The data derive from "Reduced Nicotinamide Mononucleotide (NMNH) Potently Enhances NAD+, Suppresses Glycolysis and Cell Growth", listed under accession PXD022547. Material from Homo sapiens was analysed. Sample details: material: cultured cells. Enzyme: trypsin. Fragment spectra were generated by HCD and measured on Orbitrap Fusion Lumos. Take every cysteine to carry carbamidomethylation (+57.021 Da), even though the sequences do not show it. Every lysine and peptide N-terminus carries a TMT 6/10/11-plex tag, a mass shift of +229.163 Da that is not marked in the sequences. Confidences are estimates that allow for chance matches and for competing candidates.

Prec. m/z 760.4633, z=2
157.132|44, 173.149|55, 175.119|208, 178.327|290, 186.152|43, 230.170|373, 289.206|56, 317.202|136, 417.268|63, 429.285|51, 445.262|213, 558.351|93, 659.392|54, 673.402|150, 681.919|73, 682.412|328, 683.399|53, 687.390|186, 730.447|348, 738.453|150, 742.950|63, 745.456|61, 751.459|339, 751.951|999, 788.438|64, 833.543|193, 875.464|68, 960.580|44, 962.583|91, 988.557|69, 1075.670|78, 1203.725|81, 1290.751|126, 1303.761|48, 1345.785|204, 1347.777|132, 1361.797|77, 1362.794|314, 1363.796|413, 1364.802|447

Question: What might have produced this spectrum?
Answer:
- SQLETSLKR, very strong

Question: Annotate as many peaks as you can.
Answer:
prec-NH3^2: 751.95
whole tag: 230.17
prec-H2O^2: 751.46
b(2): 445.26
y(1): 175.12
b(8): 1345.79
y(5): 833.54
b(4): 687.39
b(8)^2: 673.40
b(1): 317.20
b(3): 558.35
y(6): 962.58
y(8): 1203.73
y(7): 1075.67
b(7): 988.56
b(6): 875.46
b(5): 788.44
y(5)^2: 417.27
a(1): 289.21
a(4): 659.39

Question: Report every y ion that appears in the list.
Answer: y1, y5, y6, y7 and y8.